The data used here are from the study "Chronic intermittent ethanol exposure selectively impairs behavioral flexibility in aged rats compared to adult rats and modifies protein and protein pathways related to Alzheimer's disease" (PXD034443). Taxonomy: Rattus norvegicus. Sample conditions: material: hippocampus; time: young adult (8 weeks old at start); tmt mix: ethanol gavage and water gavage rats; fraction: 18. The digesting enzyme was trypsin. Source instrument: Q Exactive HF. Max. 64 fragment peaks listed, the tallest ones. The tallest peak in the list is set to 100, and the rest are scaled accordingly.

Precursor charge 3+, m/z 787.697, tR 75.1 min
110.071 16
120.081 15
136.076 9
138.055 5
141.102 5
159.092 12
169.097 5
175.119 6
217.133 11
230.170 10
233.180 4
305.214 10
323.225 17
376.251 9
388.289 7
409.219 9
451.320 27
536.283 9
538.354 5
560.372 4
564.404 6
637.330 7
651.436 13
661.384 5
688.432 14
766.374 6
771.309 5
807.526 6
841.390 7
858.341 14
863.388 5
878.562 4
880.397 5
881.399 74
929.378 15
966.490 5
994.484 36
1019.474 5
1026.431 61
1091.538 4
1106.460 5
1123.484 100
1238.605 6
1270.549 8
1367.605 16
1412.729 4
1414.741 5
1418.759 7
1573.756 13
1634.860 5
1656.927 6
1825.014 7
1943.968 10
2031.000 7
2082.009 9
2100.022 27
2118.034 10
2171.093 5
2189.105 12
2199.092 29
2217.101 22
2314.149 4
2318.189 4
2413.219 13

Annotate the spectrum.
y1 +R = 175.119, y3 +SF = 409.219, y6 +SC(cam)D = 771.309, y7 +S = 858.341, y8 +A = 929.378, y9 +P = 1026.431, y10 +P = 1123.484, y11 +F = 1270.549, y12 +P = 1367.605, b1 +(tmtpro)-A = 376.251, b2 +C(cam) = 536.283, b3 +T = 637.330, b4 +E = 766.374, b5 +D = 881.399, b6 +L = 994.484, b7 +P = 1091.538, b8 +F = 1238.605, y10-NH3 = 1106.460, b5-H2O = 863.388, a6 = 966.490, int PA-CO = 141.102, int PA = 169.097, Imm-F = 120.081, cleaved tag = 305.214

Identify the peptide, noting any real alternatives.
(tmtpro)-AC(cam)TEDLPFPPASSC(cam)DSFR (confidence 0.99)

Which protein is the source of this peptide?
Phosphatidylserine decarboxylase proenzyme, mitochondrial (Pisd, D3ZAW2), residues 220 to 237; it is shared, with other genes numbering 1.

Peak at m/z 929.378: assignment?
The m/z 929.378 peak is y8, meaning the last 8 residues (ASSCDSFR), charge 1+.

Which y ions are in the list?
y1, y3, y6, y7, y8, y9, y10, y11 and y12.